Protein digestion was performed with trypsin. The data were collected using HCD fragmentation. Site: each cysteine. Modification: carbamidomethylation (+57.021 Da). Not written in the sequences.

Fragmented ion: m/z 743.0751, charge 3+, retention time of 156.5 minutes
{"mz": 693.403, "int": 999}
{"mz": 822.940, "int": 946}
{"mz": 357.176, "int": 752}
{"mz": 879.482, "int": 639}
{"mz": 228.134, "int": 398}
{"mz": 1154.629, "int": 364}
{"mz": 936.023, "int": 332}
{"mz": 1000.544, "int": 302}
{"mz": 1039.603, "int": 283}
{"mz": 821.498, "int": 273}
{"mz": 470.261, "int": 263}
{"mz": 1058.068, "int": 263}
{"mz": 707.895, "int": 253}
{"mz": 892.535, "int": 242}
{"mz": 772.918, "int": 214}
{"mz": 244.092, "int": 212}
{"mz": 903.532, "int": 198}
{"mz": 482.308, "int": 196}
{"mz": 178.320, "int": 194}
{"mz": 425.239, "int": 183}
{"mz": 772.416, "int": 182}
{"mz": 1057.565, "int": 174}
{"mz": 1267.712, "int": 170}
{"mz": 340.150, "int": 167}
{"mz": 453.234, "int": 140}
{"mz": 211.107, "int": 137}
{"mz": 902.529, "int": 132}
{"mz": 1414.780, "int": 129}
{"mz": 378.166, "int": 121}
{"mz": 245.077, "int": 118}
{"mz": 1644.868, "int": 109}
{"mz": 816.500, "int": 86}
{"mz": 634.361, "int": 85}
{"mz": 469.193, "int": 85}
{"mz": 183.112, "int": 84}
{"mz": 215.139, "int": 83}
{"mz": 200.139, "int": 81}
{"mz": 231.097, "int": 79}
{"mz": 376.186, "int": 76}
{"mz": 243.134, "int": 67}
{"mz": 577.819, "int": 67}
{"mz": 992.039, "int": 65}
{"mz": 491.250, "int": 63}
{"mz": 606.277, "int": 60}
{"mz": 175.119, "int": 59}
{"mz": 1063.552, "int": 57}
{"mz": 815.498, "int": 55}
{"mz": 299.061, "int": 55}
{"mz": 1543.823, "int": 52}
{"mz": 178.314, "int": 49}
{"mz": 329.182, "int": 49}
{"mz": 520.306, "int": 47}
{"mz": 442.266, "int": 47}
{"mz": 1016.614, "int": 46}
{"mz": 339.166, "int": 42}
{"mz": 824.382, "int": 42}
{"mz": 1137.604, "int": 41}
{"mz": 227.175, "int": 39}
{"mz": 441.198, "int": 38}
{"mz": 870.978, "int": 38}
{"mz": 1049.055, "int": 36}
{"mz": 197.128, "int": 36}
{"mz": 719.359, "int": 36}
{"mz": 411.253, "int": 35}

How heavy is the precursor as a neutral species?
2226.203 Da = 3 × (m/z − 1.00728).

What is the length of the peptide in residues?
A total of 19 residues.

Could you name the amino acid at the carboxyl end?
Arginine (R).

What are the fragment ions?
175.119	y1
197.128	int(IT-H2O)
200.139	a2
211.107	b2-NH3
215.139	int(IT)
227.175	int(LI)
228.134	b2
231.097	int(TE)
243.134	int(EL)
244.092	int(NE)
329.182	a3
339.166	b3-H2O
340.150	b3-NH3
357.176	b3
376.186	int(FLD)
378.166	int(TEF)
411.253	y7 2+
442.266	a4
453.234	b4-NH3
470.261	b4
482.308	y4
491.250	int(ITEF)
520.306	y9 2+
577.819	y10 2+
634.361	y11 2+
693.403	y6
707.895	y12 2+
772.416	y13 2+
772.918	y13 2+ iso1
821.498	y7
822.940	y14 2+
879.482	y15 2+
892.535	y8
936.023	y16 2+
992.039	y17-NH3 2+
1000.544	y17 2+
1039.603	y9
1049.055	y18-NH3 2+
1057.565	y18 2+
1058.068	y18 2+ iso1
1137.604	y10-NH3
1154.629	y10
1267.712	y11
1414.780	y12
1543.823	y13
1644.868	y14

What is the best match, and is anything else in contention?
INELITEFLDFAKPNPPIR
Confidence: 99%
Other possibilities: nothing close

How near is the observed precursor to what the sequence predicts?
m/z calculated: 743.0756. Resulting error: -0.6 ppm.

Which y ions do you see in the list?
y1, y4, y6, y7, y8, y9, y10, y11, y12, y13, y14, y15, y16, y17 and y18.

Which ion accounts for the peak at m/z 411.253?
Identity of m/z 411.253: y7 2+ - the last 7 residues (KPNPPIR), charge 2+.

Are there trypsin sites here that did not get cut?
No.